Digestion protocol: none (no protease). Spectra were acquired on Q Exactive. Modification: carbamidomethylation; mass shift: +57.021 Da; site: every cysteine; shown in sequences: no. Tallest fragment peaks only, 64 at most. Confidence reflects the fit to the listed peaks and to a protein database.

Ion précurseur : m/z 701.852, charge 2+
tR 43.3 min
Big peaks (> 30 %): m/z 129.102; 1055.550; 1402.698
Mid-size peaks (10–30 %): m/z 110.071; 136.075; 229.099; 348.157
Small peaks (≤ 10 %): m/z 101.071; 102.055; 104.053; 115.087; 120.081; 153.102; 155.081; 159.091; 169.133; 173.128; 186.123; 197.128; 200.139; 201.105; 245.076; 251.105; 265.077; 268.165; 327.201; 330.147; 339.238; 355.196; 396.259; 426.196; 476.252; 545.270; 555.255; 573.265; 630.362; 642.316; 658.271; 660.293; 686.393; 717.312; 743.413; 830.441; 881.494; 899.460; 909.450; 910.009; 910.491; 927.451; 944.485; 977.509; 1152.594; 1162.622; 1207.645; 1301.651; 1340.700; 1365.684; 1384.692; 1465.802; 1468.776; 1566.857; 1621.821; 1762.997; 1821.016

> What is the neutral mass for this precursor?
With 1.00728 as the proton mass, (m/z − 1.00728) × 2 = 1401.689 Da.

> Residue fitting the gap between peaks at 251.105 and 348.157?
The match is proline (P): gap 97.052, residue mass 97.053.

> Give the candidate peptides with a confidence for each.
(-17.03)-QEGKFSGPLKPMT
Conf.: 0.90

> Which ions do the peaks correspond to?
  101.071 immonium Q
  102.055 y1-H2O
  104.053 immonium M
  120.081 immonium F
  251.105 y2
  268.165 internal GPL
  330.147 y3-H2O
  339.238 internal PLK
  348.157 y3
  355.196 internal SGPL
  396.259 internal GPLK
  426.196 b4
  476.252 y4
  545.270 a5
  555.255 b5-H2O
  573.265 b5
  660.293 b6
  686.393 y6
  717.312 b7
  743.413 y7
  830.441 y8
  899.460 a9
  909.450 b9-H2O
  927.451 b9
  977.509 y9
  1055.550 b10
  1152.594 b11
  1162.622 y11
  1402.698 prec

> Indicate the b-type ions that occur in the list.
b4, b5, b6, b7, b9, b10 and b11.

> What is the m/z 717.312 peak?
m/z: 717.312 | Ion: b7 | Description: the first 7 residues (QEGKFSG), charge 1+